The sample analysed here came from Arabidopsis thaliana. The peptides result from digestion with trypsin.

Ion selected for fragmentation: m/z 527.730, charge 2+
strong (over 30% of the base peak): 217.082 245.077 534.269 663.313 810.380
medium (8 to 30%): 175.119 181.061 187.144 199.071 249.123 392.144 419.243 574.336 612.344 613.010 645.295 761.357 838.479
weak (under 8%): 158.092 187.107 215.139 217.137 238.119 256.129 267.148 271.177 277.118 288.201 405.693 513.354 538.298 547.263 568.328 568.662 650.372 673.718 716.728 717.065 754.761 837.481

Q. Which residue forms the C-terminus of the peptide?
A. Arginine, written R.

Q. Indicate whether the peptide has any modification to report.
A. No, nothing to report.

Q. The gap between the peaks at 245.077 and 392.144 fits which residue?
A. The residue mass of phenylalanine (F) is 147.068, which matches the gap of 147.067.

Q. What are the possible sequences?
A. DEFEDMLR (prob. 0.99)

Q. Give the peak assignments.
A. 175.119: y_1, 288.201: y_2, 419.243: y_3, 534.269: y_4, 663.313: y_5, 810.380: y_6, 405.693: y_6^2, 245.077: b_2, 392.144: b_3, 158.092: y_1-17, 271.177: y_2-17, 645.295: y_5-18, 217.082: a_2, 249.123: internal-EF-28, 277.118: internal-EF

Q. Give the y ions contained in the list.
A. y1, y2, y3, y4, y5 and y6.

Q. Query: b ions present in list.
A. b2 and b3.

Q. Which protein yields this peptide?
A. Protein RRC1-like (At5g10800, F4KIA8), residues 450 to 457; the same sequence is also encoded elsewhere (other genes: 4).

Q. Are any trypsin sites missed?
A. Count: 0.